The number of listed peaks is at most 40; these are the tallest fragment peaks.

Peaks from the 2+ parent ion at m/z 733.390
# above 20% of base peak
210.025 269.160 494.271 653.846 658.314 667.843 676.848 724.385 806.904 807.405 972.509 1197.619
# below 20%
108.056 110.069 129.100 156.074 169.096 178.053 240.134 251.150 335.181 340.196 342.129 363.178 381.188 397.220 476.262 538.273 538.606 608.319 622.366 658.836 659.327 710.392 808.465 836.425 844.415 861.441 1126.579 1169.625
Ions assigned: 269.16 y(2) +HL | 340.20 y(3) +A | 397.22 y(4) +G | 494.27 y(5) +P | 622.37 y(6) +K | 808.47 y(8) +SV | 658.31 b(6) | 844.42 b(8) +SV | 972.51 b(9) +K | 1126.58 b(11) +PG | 1197.62 b(12) +A | 667.84 b(13)^2+ +H | 251.15 y(2)-H2O | 240.13 b(3)-H2O | 658.84 b(13)-H2O^2+ | 659.33 b(13)-NH3^2+ | 1169.63 a(12) | 724.39 parent-H2O^2+ | 363.18 internal PGAH | 110.07 imm. H
Rank 1: AVSREDSVKPGAHL
Conf.: confident
Not ruled out: none in contention
Calculated mass: 1464.7685 Da
Intensity explained: 65%
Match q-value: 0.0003
Protein match: Heterogeneous nuclear ribonucleoprotein A3 (HNRNPA3, P51991)
Location: 110-123
Taxon: Homo sapiens
Neutral mass: 1464.765 Da
Termini: one end was not made by the enzyme

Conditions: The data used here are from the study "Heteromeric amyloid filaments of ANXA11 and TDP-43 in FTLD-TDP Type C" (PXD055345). organism=Homo sapiens. Sample details: material: prefrontal cortex, sarkosyl-insoluble filament extract; clinical group: FTLD-TDP type C; extract: sarkosyl-insoluble, chymotrypsin digest; fraction: 1. Proteolysis: chymotrypsin. Acquisition details: instrument Q Exactive Plus, fragmentation HCD.